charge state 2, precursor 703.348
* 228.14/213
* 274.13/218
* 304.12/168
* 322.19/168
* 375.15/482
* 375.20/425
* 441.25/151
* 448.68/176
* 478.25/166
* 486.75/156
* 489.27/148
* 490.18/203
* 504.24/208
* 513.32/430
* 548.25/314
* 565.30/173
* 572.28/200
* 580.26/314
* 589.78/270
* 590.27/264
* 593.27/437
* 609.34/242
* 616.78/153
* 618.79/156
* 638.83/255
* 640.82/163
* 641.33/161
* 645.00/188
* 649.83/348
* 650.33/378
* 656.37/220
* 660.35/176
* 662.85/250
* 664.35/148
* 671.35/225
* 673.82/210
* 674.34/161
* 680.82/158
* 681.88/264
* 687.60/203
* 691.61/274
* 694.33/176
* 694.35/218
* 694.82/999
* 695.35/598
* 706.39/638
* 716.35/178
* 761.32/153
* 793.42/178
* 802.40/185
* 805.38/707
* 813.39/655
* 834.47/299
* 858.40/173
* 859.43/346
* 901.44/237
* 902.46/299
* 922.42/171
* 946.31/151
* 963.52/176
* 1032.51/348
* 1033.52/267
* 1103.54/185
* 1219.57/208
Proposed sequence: (cam)-IGFEGGQM(ox)PLQR
P(correct): 40%
Marked peaks:
228.14 b2
375.20 b3
504.24 b4
513.32 y4
589.78 y10(2+)
660.35 y5
671.35 prec-CH4SO(2+)
694.35 prec-H2O(2+)
902.46 y8
1103.54 b10

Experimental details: The protease used was trypsin. Spectra from timsTOF Pro.